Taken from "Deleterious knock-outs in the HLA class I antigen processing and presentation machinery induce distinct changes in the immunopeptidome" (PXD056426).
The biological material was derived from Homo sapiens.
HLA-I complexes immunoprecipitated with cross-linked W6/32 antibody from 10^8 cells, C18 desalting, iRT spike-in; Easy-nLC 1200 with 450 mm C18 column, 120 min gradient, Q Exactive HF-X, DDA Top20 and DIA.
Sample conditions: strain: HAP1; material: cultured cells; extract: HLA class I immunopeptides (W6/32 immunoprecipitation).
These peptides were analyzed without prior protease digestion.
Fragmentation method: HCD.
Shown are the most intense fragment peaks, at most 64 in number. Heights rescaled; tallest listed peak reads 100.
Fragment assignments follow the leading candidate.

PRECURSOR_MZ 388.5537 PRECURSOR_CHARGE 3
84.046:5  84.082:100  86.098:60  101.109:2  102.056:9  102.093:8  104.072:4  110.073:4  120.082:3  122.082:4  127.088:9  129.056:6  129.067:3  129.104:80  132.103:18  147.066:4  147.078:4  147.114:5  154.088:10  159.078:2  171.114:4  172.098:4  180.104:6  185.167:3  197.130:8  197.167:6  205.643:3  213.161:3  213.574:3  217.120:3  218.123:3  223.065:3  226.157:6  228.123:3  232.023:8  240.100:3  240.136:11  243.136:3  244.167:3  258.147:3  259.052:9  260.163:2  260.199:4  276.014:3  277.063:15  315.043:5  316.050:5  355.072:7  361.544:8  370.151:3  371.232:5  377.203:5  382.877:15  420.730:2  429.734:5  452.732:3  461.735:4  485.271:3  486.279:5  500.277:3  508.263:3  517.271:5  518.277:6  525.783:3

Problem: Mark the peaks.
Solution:
y1+ 132.10
y2+ 260.20
y7++ 461.74
b7++ 452.73
y3-H2O+ 371.23
y4-H2O+ 500.28
y7-CH4SO++ 429.73
b8-NH3++ 508.26
a1+ 101.11
precursor-NH3+++ 382.88
int. LM[+15.9949]EK 518.28
immonium E-H2O 84.05
immonium K-NH3 84.08
immonium L/I 86.10
immonium E 102.06

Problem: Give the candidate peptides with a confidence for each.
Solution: KLM[+15.9949]EKEEKL [confident]

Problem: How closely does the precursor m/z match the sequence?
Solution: We calculate m/z 388.5495, so the error is +10.7 ppm.

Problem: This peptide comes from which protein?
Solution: Inositol 1,4,5-trisphosphate-gated calcium channel ITPR2 (ITPR2, Q14571), residues 1662 to 1670.

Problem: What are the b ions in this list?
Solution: b7.